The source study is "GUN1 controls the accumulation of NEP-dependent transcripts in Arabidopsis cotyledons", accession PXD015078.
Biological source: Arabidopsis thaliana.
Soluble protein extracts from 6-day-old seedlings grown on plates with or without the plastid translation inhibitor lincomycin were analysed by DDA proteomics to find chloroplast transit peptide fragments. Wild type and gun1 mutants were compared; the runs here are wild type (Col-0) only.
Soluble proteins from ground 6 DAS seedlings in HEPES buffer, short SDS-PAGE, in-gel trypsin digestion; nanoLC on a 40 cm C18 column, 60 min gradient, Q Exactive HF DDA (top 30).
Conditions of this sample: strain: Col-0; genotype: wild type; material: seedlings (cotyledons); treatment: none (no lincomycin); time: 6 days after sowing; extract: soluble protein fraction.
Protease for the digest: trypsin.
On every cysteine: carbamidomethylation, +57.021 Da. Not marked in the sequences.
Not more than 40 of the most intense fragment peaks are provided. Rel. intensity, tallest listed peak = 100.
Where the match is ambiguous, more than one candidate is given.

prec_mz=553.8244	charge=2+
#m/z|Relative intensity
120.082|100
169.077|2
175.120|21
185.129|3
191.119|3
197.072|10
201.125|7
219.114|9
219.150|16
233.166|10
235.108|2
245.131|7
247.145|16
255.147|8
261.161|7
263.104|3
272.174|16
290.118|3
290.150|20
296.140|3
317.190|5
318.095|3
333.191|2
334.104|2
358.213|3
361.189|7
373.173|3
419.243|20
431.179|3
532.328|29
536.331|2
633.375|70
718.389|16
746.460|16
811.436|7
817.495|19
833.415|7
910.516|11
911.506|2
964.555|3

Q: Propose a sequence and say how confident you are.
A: AAFALPTFLR
Reliability: 0.99

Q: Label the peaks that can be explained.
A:
y1	175.120
y5	633.375
y5(2+)	317.190
y6	746.460
y7	817.495
y8	964.555
b3	290.150
b4	361.189
a4	333.191
AL internal	185.129
AF-CO internal	191.119
AF internal	219.114
FL-CO internal	233.166
FL internal	261.161
immonium F	120.082

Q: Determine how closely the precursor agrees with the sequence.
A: +5.3 ppm, based on a calculated m/z of 553.8215.